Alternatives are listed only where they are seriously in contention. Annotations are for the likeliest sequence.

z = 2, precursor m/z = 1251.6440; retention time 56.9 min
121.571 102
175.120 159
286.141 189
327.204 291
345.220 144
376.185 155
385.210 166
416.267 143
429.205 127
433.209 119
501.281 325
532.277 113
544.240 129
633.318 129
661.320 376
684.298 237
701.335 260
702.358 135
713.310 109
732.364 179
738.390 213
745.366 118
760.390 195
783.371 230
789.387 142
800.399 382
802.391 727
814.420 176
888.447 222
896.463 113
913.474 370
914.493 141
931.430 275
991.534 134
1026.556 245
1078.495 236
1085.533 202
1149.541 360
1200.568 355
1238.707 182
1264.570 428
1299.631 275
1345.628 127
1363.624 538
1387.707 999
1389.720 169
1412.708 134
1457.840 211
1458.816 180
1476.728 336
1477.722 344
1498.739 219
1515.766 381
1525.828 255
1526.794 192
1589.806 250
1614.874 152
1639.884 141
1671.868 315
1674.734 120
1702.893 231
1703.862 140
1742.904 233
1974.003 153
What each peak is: y1 175.120; y4 501.281; y6 745.366; y7 802.391; y8 931.430; y9 1078.495; y10 1149.541; y11 1264.570; y12 1363.624; y13 1476.728; y14 1589.806; y15 1702.893; y18 1974.003; b3 327.204; b7 701.335; b8 800.399; b9 913.474; b10 1026.556; b12 1238.707; y7-CH4SO 738.390; y11-CH4SO 1200.568; y12-CH4SO 1299.631; y12-H2O 1345.628; b7-NH3 684.298; b8-NH3 783.371; b9-NH3 896.463; internal-VDA 286.141; internal-DGVL 385.210; internal-VDAF 433.209; y13+i 1477.722
Rank 1: VLNMADGVLLLVDAFEGPM(ox)PQTR
Conf.: near certain, 99%
PTMs: oxidation on M19 | Chemical formula: C110H180N28O34S2 | Theoretical neutral mass: 2501.2658 Da | Precursor error: +3.0 ppm | Intensity explained: 54% | Bonds covered: 15 of 22 | Protein match: Large ribosomal subunit assembly factor BipA (bipA, F0RG99) | Location: 87-109 | Species: Cellulophaga lytica

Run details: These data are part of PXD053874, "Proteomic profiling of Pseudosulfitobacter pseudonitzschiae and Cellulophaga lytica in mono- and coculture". Organisms in this study: Cellulophaga lytica and Pseudosulfitobacter pseudonitzschiae. The sample: material: cells from agar colonies; medium: RMAR agar (1.2% agar). Peptides were generated by digestion with trypsin. The fragmentation method was HCD, and the measurements were made on Orbitrap Exploris 480.